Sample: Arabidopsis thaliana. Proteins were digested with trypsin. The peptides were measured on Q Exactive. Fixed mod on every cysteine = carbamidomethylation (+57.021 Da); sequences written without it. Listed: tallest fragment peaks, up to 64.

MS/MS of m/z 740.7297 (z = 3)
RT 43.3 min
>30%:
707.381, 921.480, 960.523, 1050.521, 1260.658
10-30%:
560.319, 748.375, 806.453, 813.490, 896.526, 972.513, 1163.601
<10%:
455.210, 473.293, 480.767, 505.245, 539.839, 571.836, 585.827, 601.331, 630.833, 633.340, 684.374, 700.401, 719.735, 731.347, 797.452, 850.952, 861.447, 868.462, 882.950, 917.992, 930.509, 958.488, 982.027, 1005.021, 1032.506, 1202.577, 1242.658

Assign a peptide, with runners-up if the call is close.
VLDKPFLM[Oxidation]PIEDVFSIQGR
Conf.: 99%

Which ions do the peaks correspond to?
560.319 y5, 707.381 y6, 806.453 y7, 921.480 y8, 1050.521 y9, 1163.601 y10, 1260.658 y11, 630.833 y11++, 882.950 y15++, 700.401 b6, 813.490 b7, 960.523 b8, 480.767 b8++, 585.827 b10++, 1032.506 y9-H2O, 1242.658 y11-H2O, 850.952 y15-CH4SO++, 896.526 b8-CH4SO, 455.210 int. PIED, 505.245 int. PFLM[Oxidation]

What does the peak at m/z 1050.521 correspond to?
The ion y9 gives the peak at m/z 1050.521; it corresponds to the last 9 residues (EDVFSIQGR), charge 1+.

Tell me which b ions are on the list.
b6, b7, b8 and b10.

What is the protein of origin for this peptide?
Elongation factor Tu, mitochondrial (TUFA, Q9ZT91), residues 263 to 281 (other genes whose proteins hold it: 3).